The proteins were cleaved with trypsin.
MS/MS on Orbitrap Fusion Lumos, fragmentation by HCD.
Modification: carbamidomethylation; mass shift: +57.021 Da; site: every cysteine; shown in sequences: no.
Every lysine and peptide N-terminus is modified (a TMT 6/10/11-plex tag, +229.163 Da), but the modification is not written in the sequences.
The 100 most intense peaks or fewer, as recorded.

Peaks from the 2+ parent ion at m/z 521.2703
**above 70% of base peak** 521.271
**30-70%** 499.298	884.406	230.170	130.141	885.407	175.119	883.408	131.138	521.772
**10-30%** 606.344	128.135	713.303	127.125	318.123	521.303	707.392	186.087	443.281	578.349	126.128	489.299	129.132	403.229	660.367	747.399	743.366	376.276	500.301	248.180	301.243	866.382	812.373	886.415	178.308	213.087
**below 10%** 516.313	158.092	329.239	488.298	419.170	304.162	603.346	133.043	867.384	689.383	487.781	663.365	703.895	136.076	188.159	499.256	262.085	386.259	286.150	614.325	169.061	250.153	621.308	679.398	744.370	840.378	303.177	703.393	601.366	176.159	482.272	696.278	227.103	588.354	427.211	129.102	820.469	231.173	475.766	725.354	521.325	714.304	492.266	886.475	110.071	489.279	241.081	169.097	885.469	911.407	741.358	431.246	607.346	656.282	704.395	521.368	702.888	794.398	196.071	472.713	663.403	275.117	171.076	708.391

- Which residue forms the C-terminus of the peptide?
  R (arginine).

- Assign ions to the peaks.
  126.128 → reporter ion
127.125 → reporter ion
128.135 → reporter ion
129.132 → reporter ion
130.141 → reporter ion
131.138 → reporter ion
133.043 → immonium C(cam)
136.076 → immonium Y
158.092 → y_1-NH3
175.119 → y_1
230.170 → intact tag
231.173 → intact tag isotope
301.243 → a_1
318.123 → y_2-NH3
329.239 → b_1
386.259 → b_2
419.170 → y_3-NH3
443.281 → b_3
521.271 → precursor++
578.349 → a_4
606.344 → b_4
607.346 → b_4 isotope
656.282 → y_5
679.398 → a_5
689.383 → b_5-H2O
696.278 → y_6-NH3
707.392 → b_5
708.391 → b_5 isotope
713.303 → y_6
714.304 → y_6 isotope

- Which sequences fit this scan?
  * VGGYTCR: very strong, 98%

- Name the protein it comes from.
  Anionic trypsin-2 (Prss2, P07146), residues 25 to 31; the same sequence is also encoded elsewhere (other genes: 6).

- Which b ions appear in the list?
  b1, b2, b3, b4 and b5.

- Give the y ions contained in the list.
  y1, y5 and y6.

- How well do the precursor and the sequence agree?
  The deviation from the calculated m/z of 521.2711 is -1.5 ppm.